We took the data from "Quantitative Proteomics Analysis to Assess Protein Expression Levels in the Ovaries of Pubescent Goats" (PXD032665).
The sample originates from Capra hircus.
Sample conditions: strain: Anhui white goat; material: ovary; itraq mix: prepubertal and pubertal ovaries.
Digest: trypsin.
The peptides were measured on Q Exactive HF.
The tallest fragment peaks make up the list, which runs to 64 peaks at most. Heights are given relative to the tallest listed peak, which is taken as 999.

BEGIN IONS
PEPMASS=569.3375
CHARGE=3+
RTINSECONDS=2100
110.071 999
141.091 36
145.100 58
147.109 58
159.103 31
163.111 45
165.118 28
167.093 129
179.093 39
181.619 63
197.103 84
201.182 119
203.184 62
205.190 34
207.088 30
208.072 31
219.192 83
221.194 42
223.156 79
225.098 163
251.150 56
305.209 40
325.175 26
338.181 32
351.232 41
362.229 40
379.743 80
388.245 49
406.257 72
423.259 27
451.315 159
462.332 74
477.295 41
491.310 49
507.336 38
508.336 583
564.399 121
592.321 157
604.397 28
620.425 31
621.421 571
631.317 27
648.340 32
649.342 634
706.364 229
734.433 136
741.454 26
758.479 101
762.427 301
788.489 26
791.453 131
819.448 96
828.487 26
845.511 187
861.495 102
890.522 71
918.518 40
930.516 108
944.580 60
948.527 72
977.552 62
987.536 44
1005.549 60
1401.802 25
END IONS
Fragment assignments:
* 451.315 = y1 +K[iTRAQ8plex]
* 564.399 = y2 +L
* 758.479 = y3 +H[Carbamidomethyl]
* 379.743 = y3++
* 845.511 = y4 +S
* 423.259 = y4++
* 944.580 = y5 +V
* 406.257 = b1 +[iTRAQ8plex]-T
* 477.295 = b2 +A
* 592.321 = b3 +D
* 649.342 = b4 +G
* 762.427 = b5 +I
* 861.495 = b6 +V
* 948.527 = b7 +S
* 741.454 = y3-NH3
* 828.487 = y4-NH3
* 930.516 = b7-H2O
* 734.433 = a5
* 110.071 = imm H
* 305.209 = whole tag
Likeliest peptide: [iTRAQ8plex]-TADGIVSH[Carbamidomethyl]LK[iTRAQ8plex], 65% / another sequence or form, 35%
Precursor neutral mass: 1704.991 Da